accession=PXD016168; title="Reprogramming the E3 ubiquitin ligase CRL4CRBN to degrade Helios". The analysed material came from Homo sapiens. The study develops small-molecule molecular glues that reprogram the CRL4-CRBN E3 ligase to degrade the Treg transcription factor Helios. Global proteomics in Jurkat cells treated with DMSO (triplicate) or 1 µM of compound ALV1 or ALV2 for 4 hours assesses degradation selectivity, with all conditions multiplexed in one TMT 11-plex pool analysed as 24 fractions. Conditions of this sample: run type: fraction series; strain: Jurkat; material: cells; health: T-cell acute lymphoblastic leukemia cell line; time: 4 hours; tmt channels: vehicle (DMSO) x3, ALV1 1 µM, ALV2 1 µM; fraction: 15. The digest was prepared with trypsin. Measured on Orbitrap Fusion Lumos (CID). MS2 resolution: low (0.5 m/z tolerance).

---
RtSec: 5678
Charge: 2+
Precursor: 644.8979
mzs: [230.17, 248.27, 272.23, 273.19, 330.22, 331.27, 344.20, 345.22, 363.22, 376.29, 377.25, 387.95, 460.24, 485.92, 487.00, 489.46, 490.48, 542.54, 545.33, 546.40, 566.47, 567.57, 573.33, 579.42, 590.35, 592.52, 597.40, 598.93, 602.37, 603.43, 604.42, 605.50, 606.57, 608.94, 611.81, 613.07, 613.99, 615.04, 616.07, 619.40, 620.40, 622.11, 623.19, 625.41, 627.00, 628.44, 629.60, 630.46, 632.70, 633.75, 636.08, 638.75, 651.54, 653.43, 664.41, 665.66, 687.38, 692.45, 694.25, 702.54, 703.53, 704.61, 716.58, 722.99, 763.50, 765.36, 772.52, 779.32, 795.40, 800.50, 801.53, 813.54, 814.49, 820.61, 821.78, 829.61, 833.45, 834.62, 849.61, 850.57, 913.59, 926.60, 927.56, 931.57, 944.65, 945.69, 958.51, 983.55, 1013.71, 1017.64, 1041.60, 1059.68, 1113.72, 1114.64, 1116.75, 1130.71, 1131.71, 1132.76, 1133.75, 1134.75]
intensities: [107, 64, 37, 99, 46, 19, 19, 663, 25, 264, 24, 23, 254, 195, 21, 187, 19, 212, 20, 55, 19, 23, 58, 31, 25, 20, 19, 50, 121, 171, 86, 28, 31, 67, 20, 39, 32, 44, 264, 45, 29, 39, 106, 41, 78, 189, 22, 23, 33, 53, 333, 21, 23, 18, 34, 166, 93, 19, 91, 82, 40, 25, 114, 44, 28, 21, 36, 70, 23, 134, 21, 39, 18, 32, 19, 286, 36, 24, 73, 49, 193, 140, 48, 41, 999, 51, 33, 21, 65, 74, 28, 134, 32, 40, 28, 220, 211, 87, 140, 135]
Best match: [TMT6plex]-DDIVQLK[TMT6plex] (high)
Chemical formula: C52[13C]8H103N11[15N]2O17
Calculated monoisotopic mass: 1287.7804 Da
Precursor error: +0.7 ppm
Explained intensity: 43%
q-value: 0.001
Protein: tRNA pseudouridine synthase Pus10 (PUS10, Q3MIT2)
Location: 177-183
Neutral mass: 1287.781 Da
Residues the ladder does not order: V4-Q5
Fragment assignments: b1 345.22, y1 376.29, y1 isotope 377.25, b2 460.24, y2 489.46, y2 isotope 490.48, a3 545.33, b3 573.33, precursor-H2O++ 636.08, y4 716.58, a5 772.52, b5 800.50, b5 isotope 801.53, y5 829.61, b6 913.59, y6-H2O 926.60, y6 944.65, y6 isotope 945.69